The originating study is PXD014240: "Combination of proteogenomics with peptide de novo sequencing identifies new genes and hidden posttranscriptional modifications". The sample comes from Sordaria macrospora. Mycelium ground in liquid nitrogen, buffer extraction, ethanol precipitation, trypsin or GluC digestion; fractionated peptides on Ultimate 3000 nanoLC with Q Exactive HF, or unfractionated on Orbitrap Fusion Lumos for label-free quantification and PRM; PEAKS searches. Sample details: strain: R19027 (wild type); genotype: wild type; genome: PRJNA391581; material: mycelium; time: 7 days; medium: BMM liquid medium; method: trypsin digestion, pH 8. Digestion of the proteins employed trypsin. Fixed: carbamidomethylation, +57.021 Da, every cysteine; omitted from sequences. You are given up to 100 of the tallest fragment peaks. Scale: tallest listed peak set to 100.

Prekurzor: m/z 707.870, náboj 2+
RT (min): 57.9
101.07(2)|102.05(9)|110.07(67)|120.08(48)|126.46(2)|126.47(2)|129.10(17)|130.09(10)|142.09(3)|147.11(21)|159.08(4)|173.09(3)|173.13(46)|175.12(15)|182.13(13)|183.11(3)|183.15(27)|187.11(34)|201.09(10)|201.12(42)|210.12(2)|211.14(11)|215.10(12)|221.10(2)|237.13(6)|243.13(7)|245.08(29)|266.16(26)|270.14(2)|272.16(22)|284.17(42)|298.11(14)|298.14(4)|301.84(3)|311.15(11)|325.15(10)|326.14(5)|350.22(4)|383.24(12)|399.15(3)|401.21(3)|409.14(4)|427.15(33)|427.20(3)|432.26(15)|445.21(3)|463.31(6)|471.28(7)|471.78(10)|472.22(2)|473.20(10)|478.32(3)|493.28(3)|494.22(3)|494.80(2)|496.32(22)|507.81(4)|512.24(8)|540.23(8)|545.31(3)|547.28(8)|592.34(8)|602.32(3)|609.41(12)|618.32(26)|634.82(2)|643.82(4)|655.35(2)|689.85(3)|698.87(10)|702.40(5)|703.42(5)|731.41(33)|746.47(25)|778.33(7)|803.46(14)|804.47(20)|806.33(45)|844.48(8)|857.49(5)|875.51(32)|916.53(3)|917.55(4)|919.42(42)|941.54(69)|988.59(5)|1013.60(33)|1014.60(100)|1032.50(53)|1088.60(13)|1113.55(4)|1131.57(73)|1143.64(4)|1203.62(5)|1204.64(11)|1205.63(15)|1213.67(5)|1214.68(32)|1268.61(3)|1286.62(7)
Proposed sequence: [-17.0265]-QADEIEHILVHK (confidence 0.99)
Formula: C63H99N17O20 | Theoretical neutral mass: 1413.7252 Da | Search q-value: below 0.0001 | Taxon: Sordaria macrospora | Neutral mass: 1413.725 Da | Order not shown by the fragments: Q1-D3
Ion assignments: {"1131.57": "b10", "110.07": "H immonium", "1032.50": "b9", "806.33": "b7", "919.42": "b8", "284.17": "y2", "427.15": "b4", "875.51": "y7", "266.16": "y2-H2O", "746.47": "y6", "496.32": "y4", "147.11": "y1", "129.10": "y1-H2O", "298.11": "b3", "383.24": "y3", "609.41": "y5", "698.87": "parent-H2O++", "130.09": "y1-NH3", "102.05": "E immonium", "540.23": "b5", "512.24": "a5", "463.31": "internal HILV", "988.59": "y8", "857.49": "y7-H2O", "409.14": "b4-H2O", "350.22": "internal LVH", "1113.55": "b10-H2O", "1268.61": "b11", "493.28": "internal IEHI", "478.32": "y4-H2O", "399.15": "a4", "101.07": "Q immonium", "634.82": "b11++", "494.80": "y8++"}